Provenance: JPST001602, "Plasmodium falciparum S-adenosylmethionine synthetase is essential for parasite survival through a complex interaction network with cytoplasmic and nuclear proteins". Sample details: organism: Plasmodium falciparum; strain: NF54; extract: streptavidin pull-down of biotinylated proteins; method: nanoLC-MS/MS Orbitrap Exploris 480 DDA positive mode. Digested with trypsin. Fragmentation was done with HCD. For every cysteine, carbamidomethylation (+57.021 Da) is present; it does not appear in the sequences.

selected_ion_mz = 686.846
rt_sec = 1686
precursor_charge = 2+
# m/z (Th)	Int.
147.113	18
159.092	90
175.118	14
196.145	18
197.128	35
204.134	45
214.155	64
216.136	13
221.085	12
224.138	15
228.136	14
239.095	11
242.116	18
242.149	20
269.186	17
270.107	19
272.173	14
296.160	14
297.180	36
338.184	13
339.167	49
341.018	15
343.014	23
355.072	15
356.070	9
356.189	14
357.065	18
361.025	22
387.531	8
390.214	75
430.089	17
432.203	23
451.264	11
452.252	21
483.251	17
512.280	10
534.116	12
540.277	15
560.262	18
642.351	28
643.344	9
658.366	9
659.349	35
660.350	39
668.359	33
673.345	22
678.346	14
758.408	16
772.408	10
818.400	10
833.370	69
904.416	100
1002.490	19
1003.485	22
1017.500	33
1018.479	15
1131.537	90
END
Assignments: 175.12 -> y1, 272.17 -> y2, 432.20 -> y3, 560.26 -> y4, 673.35 -> y5, 833.37 -> y6, 904.42 -> y7, 1017.50 -> y8, 1131.54 -> y9, 242.15 -> b2, 356.19 -> b3, 224.14 -> b2-H2O, 338.18 -> b3-H2O, 339.17 -> b3-NH3, 451.26 -> b4-H2O, 452.25 -> b4-NH3, 214.16 -> a2, 228.14 -> int. IN
Likeliest peptide: QINLACLQCPR
Confidence in the match: 0.99
PTMs: only the fixed ones
Calculated mass: 1371.6751 Da
Matched intensity: 41%
Bond coverage: 9 of 10
Observed mass: 1371.677 Da